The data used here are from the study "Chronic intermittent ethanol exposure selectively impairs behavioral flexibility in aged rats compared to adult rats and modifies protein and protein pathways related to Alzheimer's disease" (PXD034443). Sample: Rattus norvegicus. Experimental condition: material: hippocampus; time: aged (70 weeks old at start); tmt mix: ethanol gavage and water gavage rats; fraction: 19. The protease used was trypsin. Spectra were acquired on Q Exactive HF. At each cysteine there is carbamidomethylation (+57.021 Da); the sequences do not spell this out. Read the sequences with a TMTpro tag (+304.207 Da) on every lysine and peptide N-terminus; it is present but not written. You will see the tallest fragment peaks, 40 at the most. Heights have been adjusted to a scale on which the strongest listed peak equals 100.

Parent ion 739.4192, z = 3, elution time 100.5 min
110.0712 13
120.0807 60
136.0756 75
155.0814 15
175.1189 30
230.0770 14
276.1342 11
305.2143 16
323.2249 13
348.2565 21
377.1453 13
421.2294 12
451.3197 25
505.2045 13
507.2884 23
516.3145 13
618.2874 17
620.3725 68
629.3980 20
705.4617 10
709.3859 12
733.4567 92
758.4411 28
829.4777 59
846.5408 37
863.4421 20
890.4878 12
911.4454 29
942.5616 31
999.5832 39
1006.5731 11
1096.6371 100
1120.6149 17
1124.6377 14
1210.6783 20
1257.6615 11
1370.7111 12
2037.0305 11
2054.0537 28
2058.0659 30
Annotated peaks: y1 +R = 175.1189 | y4 +IVE = 516.3145 | y5 +I = 629.3980 | y6 +E = 758.4411 | y7 +A = 829.4777 | y8 +L = 942.5616 | y9 +G = 999.5832 | y10 +P = 1096.6371 | y11 +N = 1210.6783 | y12 +C = 1370.7111 | b1 +W[Oxidation] = 507.2884 | b2 +L = 620.3725 | b3 +L = 733.4567 | b4 +L = 846.5408 | b5 +C = 1006.5731 | b6 +N = 1120.6149 | b8-NH3 = 1257.6615 | a3 = 705.4617 | internal PG = 155.0814 | cleaved tag = 305.2143
Possible identities:
* W[Oxidation]LLLCNPGLAEIIVER 90%
Calculated monoisotopic mass: 2215.2360 Da
Intensity explained: 60%
Backbone bonds with an ion: 13 of 15
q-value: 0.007
Species: Rattus norvegicus
Precursor neutral mass: 2215.236 Da
Order taken from the database: I13-E15